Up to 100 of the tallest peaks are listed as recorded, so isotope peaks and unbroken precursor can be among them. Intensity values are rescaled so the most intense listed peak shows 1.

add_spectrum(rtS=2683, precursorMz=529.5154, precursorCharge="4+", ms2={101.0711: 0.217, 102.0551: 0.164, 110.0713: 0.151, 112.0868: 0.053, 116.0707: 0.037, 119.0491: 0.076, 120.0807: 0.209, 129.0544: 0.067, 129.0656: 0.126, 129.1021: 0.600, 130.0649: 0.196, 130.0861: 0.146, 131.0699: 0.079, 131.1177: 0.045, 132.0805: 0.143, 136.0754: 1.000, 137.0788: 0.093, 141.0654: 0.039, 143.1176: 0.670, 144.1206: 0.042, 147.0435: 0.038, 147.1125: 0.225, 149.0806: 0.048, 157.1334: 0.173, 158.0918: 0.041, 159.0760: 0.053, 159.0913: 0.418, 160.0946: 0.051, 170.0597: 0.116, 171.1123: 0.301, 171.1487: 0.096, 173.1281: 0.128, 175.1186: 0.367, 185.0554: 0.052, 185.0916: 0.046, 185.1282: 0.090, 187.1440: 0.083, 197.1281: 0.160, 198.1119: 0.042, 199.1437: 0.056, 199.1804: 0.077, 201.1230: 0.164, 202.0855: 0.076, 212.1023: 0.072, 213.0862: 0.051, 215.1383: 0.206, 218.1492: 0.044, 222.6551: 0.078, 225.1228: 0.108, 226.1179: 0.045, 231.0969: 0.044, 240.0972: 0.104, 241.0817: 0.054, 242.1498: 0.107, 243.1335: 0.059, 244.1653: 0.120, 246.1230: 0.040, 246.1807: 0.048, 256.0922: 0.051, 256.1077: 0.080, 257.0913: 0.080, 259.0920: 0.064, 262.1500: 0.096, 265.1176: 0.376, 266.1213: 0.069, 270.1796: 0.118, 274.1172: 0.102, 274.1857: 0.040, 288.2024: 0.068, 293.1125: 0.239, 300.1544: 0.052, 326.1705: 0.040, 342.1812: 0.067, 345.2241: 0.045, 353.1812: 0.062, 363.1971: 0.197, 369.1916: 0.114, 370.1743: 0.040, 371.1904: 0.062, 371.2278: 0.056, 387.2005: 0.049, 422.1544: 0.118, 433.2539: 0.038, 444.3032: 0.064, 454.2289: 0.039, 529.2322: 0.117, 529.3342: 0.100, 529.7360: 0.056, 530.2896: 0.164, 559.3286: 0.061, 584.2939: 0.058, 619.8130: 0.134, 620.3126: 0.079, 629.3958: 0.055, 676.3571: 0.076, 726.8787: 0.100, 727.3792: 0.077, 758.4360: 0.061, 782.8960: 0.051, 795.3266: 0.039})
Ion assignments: 175.1186 y1, 444.3032 y3, 222.6551 y3++, 559.3286 y4, 584.2939 y9++, 619.8130 y10++, 676.3571 y11++, 726.8787 y12++, 293.1125 b2, 422.1544 b3, 158.0918 y1-NH3, 265.1176 a2, 242.1498 int LAG, 353.1812 int ELQ-H2O, 371.1904 int ELQ, 101.0711 imm(Q), 102.0551 imm(E), 110.0713 imm(H), 112.0868 imm(R-NH3), 136.0754 imm(Y), 137.0788 imm(Y) isotope, 266.1213 a2 isotope, 620.3126 y10++ isotope, 727.3792 y12++ isotope
Proposed sequence: YEELQTLAGK[Glutaryl]HGDDLRR - 0.85
PTMs: glutarylation on K10
Molecular formula: C90H143N27O32
Matched intensity: 32%
Protein: Keratin, type II cytoskeletal 8 (Krt8, P11679)
Position in protein: 292-308
Taxon: Mus musculus
Neutral mass: 2114.032 Da
Stretches of unproven order: Y1-E2, L4-Q5, G9-D13, L15-R16

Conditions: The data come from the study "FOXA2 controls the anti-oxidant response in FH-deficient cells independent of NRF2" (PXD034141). Species: Mus musculus. Conditions of this sample: strain: Fh1fl/fl cell line; material: cells; genotype: wild type (Fh1 floxed); time: 48 hours culture; extract: RIME immunoprecipitation, on-bead tryptic digest. The peptides come from proteins digested with trypsin. Recorded with HCD fragmentation (instrument: Q Exactive HF).